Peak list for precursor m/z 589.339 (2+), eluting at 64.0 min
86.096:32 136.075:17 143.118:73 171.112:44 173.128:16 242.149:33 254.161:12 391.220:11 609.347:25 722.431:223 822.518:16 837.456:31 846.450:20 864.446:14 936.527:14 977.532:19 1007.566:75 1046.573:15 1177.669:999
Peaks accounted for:
* 722.431 = y6
* 837.456 = y7 +D
* 936.527 = y8 +V
* 1007.566 = y9 +A
* 171.112 = b2 +GI
* 242.149 = b3 +A
* 846.450 = b8
* 1046.573 = b10 +LS
* 143.118 = a2
* 1177.669 = prec
* 391.220 = int PRH
* 86.096 = imm. L/I
Plausible peptides:
- GIAVDPRHLSL, 99%
Modified residues: none
Backbone bonds with an ion: 6 of 10
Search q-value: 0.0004
Species: Homo sapiens
Order taken from the database: G1-I2, P6-H8, L9-S10

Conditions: Organism of origin: Homo sapiens. The sample: run type: fraction series; strain: SK-N-MC expressing HLA-A*02:01; material: cells; health: Ewing sarcoma; treatment: untreated; extract: HLA class I peptides (bb7.2 immunoprecipitation); fraction: 2. The spectra come from peptides that were not subjected to protease digestion. What were the spectra measured on? Orbitrap Fusion.